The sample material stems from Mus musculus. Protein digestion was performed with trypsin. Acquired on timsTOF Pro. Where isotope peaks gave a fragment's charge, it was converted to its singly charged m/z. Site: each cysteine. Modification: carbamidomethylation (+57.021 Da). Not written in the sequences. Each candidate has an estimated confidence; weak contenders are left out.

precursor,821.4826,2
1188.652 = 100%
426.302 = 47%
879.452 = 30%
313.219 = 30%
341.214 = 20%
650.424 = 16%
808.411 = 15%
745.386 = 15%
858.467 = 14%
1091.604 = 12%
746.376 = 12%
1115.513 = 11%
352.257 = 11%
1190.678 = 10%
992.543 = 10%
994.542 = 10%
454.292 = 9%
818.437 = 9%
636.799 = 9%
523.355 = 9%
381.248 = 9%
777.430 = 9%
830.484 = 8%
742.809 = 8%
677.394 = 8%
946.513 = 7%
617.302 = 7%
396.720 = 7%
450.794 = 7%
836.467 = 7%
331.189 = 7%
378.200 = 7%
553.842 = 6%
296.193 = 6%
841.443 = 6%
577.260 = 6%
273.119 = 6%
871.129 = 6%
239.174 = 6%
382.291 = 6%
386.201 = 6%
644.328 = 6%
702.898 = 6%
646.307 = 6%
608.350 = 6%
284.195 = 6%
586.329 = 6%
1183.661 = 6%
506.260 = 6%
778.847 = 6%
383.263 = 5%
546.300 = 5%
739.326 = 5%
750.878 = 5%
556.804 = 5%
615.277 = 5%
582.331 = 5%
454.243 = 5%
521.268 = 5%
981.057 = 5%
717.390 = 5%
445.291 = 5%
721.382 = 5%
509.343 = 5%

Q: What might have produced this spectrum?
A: {"LGIGIPVLASNYISPK": "99%"}

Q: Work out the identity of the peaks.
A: 331.19: y3; 721.38: y6; 808.41: y7; 879.45: y8; 992.54: y9; 1091.60: y10; 546.30: y10(2+); 1188.65: y11; 284.20: b3; 341.21: b4; 454.29: b5; 650.42: b7; 586.33: y11-NH3(2+); 313.22: a4; 426.30: a5; 273.12: int ASN; 381.25: int IGIP; 386.20: int LASN

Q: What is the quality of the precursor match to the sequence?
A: The theoretical m/z is 821.4823, which gives an error of +0.3 ppm.

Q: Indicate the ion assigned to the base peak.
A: The signal at m/z 1188.652 is annotated y11: the last 11 residues (PVLASNYISPK), charge 1+.